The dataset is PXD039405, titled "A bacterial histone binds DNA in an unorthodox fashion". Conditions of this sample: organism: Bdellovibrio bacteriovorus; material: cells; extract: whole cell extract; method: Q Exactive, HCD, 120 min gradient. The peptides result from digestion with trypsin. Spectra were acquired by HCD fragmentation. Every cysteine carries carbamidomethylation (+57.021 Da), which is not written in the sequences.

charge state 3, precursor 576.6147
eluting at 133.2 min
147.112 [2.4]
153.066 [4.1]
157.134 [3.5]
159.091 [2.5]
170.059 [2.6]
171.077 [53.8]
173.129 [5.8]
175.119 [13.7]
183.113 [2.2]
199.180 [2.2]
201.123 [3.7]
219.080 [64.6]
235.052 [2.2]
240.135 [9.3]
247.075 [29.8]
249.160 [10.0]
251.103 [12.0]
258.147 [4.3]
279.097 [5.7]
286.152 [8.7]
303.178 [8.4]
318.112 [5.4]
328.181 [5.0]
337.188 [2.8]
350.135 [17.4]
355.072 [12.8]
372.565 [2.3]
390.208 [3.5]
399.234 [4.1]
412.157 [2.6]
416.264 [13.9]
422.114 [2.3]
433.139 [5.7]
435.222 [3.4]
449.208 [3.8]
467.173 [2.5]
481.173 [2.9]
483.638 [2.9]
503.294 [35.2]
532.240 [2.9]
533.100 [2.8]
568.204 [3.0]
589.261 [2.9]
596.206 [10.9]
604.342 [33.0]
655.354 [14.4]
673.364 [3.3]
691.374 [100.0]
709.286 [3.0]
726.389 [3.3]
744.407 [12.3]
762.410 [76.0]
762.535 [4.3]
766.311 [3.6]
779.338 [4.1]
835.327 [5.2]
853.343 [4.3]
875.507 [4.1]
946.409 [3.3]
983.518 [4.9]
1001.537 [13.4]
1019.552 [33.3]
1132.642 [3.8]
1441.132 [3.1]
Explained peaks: 175.119 y1; 303.178 y2; 416.264 y3; 503.294 y4; 604.342 y5; 691.374 y6; 762.410 y7; 875.507 y8; 1019.552 y10; 1132.642 y11; 247.075 b2; 318.112 b3; 433.139 b4; 596.206 b5; 709.286 b6; 766.311 b7; 853.343 b8; 286.152 y2-NH3; 399.234 y3-NH3; 673.364 y6-H2O; 337.188 y6-H2O++; 744.407 y7-H2O; 1001.537 y10-H2O; 835.327 b8-H2O; 219.080 a2; 568.204 a5; 173.129 int. SL-CO; 183.113 int. SL-H2O; 201.123 int. SL; 240.135 int. IGS-H2O; 251.103 int. DY-CO; 258.147 int. IGS; 279.097 int. DY; 350.135 int. ADY; 481.173 int. MADY
Interpretation: DMADYIGSLASTSLQR
Assignment confidence: 99%
Modified residues: none; Error: +1.5 ppm; Bond coverage: 14 of 15; From protein: Serine aminopeptidase S33 domain-containing protein (B9G79_14105, A0A1Z3NB02); Residues: 337-352; Species: Bdellovibrio bacteriovorus; Neutral mass: 1726.822 Da; Order taken from the database: D1-M2